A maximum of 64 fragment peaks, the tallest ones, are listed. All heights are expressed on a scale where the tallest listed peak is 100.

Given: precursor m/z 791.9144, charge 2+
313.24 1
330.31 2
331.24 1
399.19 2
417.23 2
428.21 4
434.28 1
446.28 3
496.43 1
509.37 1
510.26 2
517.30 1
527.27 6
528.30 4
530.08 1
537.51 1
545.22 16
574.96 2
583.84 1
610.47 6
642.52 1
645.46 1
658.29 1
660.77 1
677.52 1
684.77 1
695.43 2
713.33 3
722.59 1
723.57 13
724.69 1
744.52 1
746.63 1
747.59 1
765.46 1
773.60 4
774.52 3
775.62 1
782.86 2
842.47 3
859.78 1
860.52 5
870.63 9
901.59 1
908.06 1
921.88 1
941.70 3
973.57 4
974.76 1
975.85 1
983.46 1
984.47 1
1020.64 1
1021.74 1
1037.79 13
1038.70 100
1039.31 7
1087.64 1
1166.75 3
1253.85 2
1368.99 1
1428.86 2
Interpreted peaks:
- b3, 330.31
- b4, 417.23
- b5-H2O, 527.27
- b5, 545.22
- y5, 610.47
- b7, 713.33
- y6, 723.57
- y6 M+1, 724.69
- b8-H2O, 842.47
- b8, 860.52
- y7, 870.63
- y8, 941.70
- b9, 973.57
- b9 M+1, 974.76
- y9, 1038.70
- y10, 1166.75
Candidates, best first: {"VDDSQPAFINDILK(+8)": 0.99}
Elemental formula: C64[13C]6H111N15[15N]2O24
Calculated monoisotopic mass: 1581.8130 Da
Mass error: +0.8 ppm
Backbone bonds with an ion: 7 of 13
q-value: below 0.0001
Source protein: Uncharacterized protein (NWMN_1341, A0A0H3KCR3)
Location: 34-47
Protein's organism: Staphylococcus aureus
Observed mass: 1581.814 Da
Residues the ladder does not order: V1-D3, N10-K14

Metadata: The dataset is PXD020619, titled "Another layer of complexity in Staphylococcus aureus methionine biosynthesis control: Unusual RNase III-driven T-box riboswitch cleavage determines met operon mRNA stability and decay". Sample: Staphylococcus aureus subsp. aureus str. Newman. Cleavage enzyme: trypsin. Fragmentation used: CID. MS2 resolution: low (0.5 m/z tolerance).